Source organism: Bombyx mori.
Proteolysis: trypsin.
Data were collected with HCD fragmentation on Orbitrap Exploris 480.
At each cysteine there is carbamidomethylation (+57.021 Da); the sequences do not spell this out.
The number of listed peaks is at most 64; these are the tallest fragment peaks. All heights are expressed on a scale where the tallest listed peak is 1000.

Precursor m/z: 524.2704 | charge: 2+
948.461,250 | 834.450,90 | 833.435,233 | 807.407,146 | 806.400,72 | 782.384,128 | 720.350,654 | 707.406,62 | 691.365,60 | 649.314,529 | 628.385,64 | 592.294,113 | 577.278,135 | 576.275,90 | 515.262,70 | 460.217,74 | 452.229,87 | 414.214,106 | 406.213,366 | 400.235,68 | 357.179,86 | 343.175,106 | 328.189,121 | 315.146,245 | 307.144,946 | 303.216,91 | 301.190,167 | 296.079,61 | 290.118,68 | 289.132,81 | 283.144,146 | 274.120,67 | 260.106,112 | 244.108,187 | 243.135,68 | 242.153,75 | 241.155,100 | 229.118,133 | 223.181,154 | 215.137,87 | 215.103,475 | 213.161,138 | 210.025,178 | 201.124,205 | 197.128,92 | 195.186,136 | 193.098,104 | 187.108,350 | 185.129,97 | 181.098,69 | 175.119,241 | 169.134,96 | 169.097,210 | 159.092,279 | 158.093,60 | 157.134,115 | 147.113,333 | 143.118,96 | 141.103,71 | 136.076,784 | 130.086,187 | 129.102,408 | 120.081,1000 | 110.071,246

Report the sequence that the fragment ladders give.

Converting the precursor at m/z 524.2704 (2+) to neutral mass gives 1046.526 Da.

For the y series, read from the C-terminus and start from water plus a proton (19.018):
y1 147.113: +128.095 = K
y2 307.144: +160.031 = C(+57.02)
y3 406.213: +99.069 = V
y4 592.294: +186.081 = W
y5 649.314: +57.020 = G
y6 720.350: +71.036 = A
y7 833.435: +113.085 = L/I
y8 948.461: +115.026 = D
Gap from the last y ion to MH+: 99.07 = V

With a proton (1.007) as the starting point, the b ladder from the N-terminus reads:
b2 215.103: +214.096 = a gap that fits D + V (order open)
b3 328.189: +113.086 = L/I

We match the spectrum to VDIAGWVCK, calculated mass 1046.522 Da. Caveat: nothing in these steps tells L from I.

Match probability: 99%
Identified fragments: [(129.102, "y1-H2O"), (130.086, "y1-NH3"), (147.113, "y1"), (159.092, "imm. W"), (187.108, "a2"), (215.103, "b2"), (242.153, "int. IAG"), (289.132, "y2-H2O"), (290.118, "y2-NH3"), (307.144, "y2"), (315.146, "int. AGW"), (328.189, "b3"), (343.175, "int. GWV"), (357.179, "int. DIAG"), (406.213, "y3"), (414.214, "int. AGWV"), (515.262, "precursor-H2O++"), (592.294, "y4"), (649.314, "y5"), (720.350, "y6"), (833.435, "y7"), (948.461, "y8")]